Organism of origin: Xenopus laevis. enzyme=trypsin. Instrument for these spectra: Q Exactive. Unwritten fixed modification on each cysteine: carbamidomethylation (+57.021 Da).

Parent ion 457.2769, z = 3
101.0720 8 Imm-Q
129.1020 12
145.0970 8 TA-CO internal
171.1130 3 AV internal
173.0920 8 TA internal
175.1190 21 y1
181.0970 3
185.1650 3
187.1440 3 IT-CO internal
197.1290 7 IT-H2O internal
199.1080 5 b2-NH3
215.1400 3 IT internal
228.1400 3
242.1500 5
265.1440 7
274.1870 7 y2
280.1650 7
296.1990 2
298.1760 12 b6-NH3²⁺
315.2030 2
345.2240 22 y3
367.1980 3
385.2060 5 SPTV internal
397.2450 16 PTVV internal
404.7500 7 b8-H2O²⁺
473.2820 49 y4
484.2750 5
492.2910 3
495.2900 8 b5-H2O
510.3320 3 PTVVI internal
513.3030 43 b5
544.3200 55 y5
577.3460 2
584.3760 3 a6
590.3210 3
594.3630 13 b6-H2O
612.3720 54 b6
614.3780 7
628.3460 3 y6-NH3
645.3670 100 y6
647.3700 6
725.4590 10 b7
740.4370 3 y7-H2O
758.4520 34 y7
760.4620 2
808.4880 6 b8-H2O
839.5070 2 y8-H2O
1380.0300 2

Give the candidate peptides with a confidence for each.
1. KSPTVVITAQAVR (0.99)

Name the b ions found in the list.
b5, b6 and b7.

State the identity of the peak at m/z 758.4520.
m/z 758.4520 represents y7, namely the last 7 residues (ITAQAVR), charge 1+.

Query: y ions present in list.
y1, y2, y3, y4, y5, y6 and y7.

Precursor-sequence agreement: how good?
The m/z calculates to 457.2769, so the error is 0.0 ppm.